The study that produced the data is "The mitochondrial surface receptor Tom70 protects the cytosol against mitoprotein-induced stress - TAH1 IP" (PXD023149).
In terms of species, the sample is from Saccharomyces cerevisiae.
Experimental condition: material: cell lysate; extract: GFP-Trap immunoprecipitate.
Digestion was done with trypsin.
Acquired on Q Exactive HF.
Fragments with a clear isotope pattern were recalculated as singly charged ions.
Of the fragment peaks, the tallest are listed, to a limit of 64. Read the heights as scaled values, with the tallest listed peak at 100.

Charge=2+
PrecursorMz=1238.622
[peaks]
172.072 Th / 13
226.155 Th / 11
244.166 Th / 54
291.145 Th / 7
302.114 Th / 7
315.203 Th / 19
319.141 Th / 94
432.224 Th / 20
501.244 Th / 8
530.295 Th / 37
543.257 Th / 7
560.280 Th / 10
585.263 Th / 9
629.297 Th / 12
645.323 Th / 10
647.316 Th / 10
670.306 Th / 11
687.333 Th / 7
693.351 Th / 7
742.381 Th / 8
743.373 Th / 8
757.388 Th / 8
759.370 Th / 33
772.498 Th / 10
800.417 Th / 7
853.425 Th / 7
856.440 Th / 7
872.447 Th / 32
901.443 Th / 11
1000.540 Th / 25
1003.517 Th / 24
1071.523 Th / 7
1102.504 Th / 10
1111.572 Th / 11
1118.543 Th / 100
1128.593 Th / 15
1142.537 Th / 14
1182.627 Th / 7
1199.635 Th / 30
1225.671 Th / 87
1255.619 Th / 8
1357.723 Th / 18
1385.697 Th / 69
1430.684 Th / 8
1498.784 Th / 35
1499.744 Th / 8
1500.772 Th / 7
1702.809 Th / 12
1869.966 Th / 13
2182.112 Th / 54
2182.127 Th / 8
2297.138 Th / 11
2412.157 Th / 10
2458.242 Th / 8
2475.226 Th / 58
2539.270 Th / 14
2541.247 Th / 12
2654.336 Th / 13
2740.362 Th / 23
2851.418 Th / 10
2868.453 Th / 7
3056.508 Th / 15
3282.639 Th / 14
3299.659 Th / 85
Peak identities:
y7	772.498
y13	1357.723
b2	172.072
b3	319.141
b4	432.224
b5	560.280
b6	647.316
b9	1003.517
b10	1118.543
b13	1430.684
b14++	759.370
b3-NH3	302.114
b5-NH3	543.257
b6-H2O	629.297
b7-H2O	742.381
b7-NH3	743.373
a3	291.145
Likeliest peptide: NGFIQSLKDDPSQSAN[+0.9840]LLAEAKK isolated at M+1 - very likely, 85%
Elemental formula: C107H175N29O38 | Theoretical neutral mass: 2474.2653 Da | Matched intensity: 29% | Bonds covered: 10 of 22 | Protein's organism: Staphylococcus aureus | Neutral mass: 2475.229 Da (M+1 peak)